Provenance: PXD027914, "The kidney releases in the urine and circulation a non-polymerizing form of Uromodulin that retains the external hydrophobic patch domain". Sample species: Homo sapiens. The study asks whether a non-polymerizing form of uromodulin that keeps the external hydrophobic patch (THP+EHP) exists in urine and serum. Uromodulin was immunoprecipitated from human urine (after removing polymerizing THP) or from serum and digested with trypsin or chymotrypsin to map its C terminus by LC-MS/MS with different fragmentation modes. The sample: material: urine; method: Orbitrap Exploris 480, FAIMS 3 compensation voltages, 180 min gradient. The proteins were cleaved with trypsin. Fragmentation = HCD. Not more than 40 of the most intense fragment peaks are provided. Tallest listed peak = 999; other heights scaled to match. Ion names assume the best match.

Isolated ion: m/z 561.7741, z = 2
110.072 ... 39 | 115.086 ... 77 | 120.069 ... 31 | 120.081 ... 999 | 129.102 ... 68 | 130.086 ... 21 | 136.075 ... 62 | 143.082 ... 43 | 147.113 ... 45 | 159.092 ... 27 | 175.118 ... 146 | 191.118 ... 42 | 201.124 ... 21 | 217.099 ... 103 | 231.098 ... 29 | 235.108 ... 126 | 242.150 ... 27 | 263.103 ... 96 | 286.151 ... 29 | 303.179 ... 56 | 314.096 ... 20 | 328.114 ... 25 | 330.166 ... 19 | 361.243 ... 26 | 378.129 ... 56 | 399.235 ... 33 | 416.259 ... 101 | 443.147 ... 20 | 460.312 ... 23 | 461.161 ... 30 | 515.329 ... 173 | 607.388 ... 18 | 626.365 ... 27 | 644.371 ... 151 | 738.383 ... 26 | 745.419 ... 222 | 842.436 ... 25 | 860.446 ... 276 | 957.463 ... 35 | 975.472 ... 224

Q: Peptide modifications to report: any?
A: Modified: yes (deamidation on N2).

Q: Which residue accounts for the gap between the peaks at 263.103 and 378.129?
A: A residue mass of 115.027, that of aspartate (D), matches the observed gap of 115.026.

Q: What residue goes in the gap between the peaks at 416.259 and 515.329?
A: Taking the difference yields 99.070, in agreement with valine (V), residue mass 99.068.

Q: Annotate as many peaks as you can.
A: 175.118 is y1 +R; 303.179 is y2 +Q; 416.259 is y3 +L; 515.329 is y4 +V; 644.371 is y5 +E; 745.419 is y6 +T; 860.446 is y7 +D; 975.472 is y8 +N(deam); 263.103 is b2 +FN(deam); 378.129 is b3 +D; 286.151 is y2-NH3; 399.235 is y3-NH3; 626.365 is y5-H2O; 842.436 is y7-H2O; 957.463 is y8-H2O; 461.161 is b4-H2O; 235.108 is a2; 231.098 is TE internal; 242.150 is LQ internal; 330.166 is TEV internal; 120.081 is imm F

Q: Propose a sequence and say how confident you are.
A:
#1 FN(deam)DTEVLQR	99%